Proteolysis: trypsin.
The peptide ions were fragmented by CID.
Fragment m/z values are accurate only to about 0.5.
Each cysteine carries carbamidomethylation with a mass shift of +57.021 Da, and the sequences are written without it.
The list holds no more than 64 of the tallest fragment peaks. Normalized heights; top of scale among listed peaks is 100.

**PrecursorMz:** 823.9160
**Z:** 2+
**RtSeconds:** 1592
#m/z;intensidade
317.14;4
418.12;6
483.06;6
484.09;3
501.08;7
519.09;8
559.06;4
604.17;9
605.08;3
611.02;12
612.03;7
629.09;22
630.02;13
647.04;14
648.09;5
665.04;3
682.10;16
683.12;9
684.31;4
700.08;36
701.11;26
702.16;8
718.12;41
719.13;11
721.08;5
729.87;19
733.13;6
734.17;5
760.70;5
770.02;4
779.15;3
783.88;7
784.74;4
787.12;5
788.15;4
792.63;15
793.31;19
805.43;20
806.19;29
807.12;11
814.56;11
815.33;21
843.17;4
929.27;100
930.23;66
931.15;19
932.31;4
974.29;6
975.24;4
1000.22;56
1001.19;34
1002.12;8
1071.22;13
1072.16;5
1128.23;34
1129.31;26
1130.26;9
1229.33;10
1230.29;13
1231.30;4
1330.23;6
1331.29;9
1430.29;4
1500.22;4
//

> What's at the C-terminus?
K (lysine).

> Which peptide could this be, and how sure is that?
TSQTTGAAPVEGETVAK
Est. probability: 0.99

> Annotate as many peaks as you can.
y6 604.17; y7 733.13; y9 929.27; y10 1000.22; y11 1071.22; y12 1128.23; y15++ 729.87; b5 519.09; b7 647.04; b8 718.12; b5-H2O 501.08; b6-NH3 559.06; b7-H2O 629.09; b8-H2O 700.08; a9 787.12; y13 or b13 1229.33; parent-H2O++ 814.56; y6 13C 605.08; b7 13C 648.09; b8 13C 719.13; y9 13C 930.23; y10 13C 1001.19; y11 13C 1072.16; y12 13C 1129.31

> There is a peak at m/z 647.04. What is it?
m/z 647.04 is identified as b7, representing the first 7 residues (TSQTTGA), charge 1+.